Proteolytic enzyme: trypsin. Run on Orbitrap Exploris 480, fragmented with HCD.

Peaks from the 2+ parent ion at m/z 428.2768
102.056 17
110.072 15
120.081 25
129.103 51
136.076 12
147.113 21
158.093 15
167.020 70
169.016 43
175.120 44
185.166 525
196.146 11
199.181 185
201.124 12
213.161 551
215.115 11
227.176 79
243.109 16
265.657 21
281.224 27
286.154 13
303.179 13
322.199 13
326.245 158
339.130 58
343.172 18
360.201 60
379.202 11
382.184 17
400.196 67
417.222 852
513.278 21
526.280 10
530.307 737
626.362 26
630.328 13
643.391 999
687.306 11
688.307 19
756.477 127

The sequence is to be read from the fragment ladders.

The 2+ precursor ion, m/z 428.2768, has neutral mass 854.539 Da.

y series, read from the C-terminus, beginning at water plus a proton (19.018):
y1 175.120: +156.102 = R
y? 303.179: +128.059 = a gap, perhaps Q, or A + G
y? 360.201: +57.022 = G
y? 417.222: +57.021 = G
y? 530.307: +113.085 = L/I
y? 643.391: +113.084 = L/I
y? 756.477: +113.086 = L/I
From the last y ion to the whole peptide (MH+): 99.07 = V

The b series is read from the N-terminus and starts from a proton (1.007):
b2 213.161: +212.154 = a gap, perhaps L/I + V
b3 326.245: +113.084 = L/I

Result: VLLLGG[128.059]R, incomplete where a mass is shown. I and L are not distinguished.

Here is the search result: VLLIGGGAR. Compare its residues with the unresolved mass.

GA weighs 128.059, for the gap of 128.059.
Calculated mass 854.534 Da; observed 854.539 Da.

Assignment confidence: 99%
What each peak is:
- y(1)-17, 158.09
- y(1), 175.12
- a(2), 185.17
- int. LL-28, 199.18
- b(2), 213.16
- int. LL, 227.18
- int. GGGA, 243.11
- y(6)(2+), 265.66
- y(3)-17, 286.15
- y(3), 303.18
- y(7)(2+), 322.20
- b(3), 326.25
- y(4)-17, 343.17
- y(4), 360.20
- y(5)-17, 400.20
- y(5), 417.22
- y(6)-17, 513.28
- y(6), 530.31
- y(7)-17, 626.36
- y(7), 643.39
- y(8), 756.48